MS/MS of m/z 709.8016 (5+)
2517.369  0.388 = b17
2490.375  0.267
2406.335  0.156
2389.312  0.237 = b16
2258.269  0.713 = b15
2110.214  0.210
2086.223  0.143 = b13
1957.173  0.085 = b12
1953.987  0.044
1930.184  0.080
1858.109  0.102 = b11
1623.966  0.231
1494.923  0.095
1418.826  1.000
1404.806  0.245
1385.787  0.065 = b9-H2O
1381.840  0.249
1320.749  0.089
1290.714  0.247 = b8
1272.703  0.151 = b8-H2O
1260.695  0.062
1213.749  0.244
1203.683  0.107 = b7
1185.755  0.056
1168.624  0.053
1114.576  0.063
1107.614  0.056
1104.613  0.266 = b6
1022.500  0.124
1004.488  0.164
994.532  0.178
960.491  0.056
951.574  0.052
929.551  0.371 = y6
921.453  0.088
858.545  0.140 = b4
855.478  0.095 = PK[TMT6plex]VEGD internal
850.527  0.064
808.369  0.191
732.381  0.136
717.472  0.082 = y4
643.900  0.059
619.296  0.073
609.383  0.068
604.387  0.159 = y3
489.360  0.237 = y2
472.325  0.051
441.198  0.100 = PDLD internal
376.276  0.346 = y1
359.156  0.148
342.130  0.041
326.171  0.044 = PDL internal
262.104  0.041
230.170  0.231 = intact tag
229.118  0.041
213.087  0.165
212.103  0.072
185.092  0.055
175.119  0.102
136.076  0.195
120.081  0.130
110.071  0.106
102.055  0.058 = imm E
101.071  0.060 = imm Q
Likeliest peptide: [TMT6plex]-VK[TMT6plex]GDMDVSLPK[TMT6plex]VEGDMQVPDLDIK[TMT6plex] (very high)
Formula: C145[13C]16H270N32[15N]4O47S2
Calculated monoisotopic mass: 3543.9704 Da
Error: +0.4 ppm
Share of listed intensity explained: 44%
Bonds covered: 15 of 23
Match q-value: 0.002
Residues whose order the peaks leave open: V1-D4, M5-D6, L9-K11, G14-D15, P19-D20

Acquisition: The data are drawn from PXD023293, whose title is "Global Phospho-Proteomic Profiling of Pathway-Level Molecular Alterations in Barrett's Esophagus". Origin (species): Homo sapiens. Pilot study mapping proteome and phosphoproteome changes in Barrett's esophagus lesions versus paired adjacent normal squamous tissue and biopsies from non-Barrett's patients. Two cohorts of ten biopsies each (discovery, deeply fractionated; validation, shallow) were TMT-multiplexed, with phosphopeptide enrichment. Conditions of this sample: material: esophageal biopsy; multiplexed: Barrett's esophagus, paired adjacent normal and non-Barrett's control biopsies. Peptides were generated by digestion with trypsin. The instrument was Q Exactive HF-X. Fragment peaks have been charge-reduced to 1+ wherever their charge could be determined.